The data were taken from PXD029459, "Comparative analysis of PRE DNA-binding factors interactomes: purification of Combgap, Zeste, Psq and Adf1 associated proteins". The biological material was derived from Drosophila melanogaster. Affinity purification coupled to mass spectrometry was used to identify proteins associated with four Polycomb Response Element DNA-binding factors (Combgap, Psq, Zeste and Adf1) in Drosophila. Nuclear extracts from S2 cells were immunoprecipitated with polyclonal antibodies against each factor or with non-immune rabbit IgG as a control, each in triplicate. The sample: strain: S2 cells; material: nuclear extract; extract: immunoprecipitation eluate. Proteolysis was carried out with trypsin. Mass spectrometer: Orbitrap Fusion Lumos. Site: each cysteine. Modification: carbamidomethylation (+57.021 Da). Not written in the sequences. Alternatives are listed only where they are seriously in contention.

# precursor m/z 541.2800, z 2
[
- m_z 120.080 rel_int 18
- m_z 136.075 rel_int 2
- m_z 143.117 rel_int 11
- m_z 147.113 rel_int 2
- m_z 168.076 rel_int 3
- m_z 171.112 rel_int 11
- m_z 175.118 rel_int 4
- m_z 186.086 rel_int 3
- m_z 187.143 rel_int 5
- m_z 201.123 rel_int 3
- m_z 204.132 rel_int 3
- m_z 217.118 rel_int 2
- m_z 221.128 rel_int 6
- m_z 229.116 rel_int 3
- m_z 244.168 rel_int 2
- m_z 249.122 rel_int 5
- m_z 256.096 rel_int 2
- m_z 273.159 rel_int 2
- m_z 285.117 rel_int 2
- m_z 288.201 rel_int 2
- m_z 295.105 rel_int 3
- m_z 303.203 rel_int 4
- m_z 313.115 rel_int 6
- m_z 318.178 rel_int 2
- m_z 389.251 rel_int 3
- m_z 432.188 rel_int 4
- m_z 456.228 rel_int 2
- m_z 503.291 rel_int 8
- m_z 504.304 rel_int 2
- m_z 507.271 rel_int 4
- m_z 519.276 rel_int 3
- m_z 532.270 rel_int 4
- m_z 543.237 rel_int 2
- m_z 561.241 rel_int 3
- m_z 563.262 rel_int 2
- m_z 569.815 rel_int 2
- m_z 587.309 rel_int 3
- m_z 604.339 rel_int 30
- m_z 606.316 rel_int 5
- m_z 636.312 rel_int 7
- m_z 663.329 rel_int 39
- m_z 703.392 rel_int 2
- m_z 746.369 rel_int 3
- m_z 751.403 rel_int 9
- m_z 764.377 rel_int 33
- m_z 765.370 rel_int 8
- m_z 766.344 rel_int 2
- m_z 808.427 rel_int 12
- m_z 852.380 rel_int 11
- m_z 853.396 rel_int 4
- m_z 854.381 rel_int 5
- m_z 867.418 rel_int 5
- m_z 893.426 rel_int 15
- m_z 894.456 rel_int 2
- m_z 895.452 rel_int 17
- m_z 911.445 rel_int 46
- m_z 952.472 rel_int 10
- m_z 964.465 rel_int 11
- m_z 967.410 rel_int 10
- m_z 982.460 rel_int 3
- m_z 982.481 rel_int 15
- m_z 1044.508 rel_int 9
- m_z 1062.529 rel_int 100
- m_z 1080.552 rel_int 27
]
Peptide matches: {"VAFTGSTDVGK": "near certain, 99%"}
Modifications: none
Calculated mass: 1080.5451 Da
Intensity explained: 39%
Assignments: 120.080 [immonium F], 143.117 [a2], 147.113 [y1], 171.112 [b2], 204.132 [y2], 303.203 [y3], 318.178 [b3], 456.228 [y9++], 519.276 [y5], 532.270 [precursor-H2O++], 606.316 [y6], 663.329 [y7], 746.369 [y8-H2O], 764.377 [y8], 893.426 [y9-H2O], 911.445 [y9], 964.465 [y10-H2O], 982.481 [y10]